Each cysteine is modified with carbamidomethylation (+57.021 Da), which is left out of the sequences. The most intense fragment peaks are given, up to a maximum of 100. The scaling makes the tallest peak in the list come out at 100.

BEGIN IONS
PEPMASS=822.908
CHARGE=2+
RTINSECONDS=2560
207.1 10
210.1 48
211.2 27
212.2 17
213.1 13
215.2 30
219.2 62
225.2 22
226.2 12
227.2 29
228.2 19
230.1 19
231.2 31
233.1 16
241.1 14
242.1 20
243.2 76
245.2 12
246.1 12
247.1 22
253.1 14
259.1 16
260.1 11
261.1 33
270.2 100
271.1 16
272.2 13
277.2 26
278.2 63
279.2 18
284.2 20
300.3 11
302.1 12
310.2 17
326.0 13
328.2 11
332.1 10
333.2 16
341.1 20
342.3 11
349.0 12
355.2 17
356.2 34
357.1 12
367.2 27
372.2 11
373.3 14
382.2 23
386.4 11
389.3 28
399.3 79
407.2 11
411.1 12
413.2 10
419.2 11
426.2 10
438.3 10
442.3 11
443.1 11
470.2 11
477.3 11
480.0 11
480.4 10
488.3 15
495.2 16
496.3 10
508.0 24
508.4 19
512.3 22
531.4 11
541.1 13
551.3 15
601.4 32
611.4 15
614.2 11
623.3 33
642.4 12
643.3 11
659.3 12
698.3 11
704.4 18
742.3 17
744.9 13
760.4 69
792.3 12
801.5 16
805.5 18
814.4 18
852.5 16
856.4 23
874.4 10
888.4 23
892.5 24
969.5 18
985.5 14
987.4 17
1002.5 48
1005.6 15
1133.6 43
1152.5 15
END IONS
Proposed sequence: (carb)-LLELMNKHDTEMK
Estimated confidence: moderate, 80%
Observed mass: 1643.801 Da
Labelled peaks:
261.1	y2-NH3+
270.2	b2+
278.2	y2+
399.3	b3+
407.2	y3+
508.4	y4+
512.3	b4+
623.3	y5+
742.3	y6-H2O+
744.9	y12++
760.4	y6+
888.4	y7+
985.5	y8-NH3+
1002.5	y8+
1133.6	y9+

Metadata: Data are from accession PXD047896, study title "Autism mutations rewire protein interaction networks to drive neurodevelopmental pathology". The sample material stems from Homo sapiens. The sample: method: Orbitrap Fusion Lumos, label-free. The sample was digested using trypsin. For these spectra the fragmentation method was HCD. Fragments were measured at unit resolution, so match them within 0.5 m/z.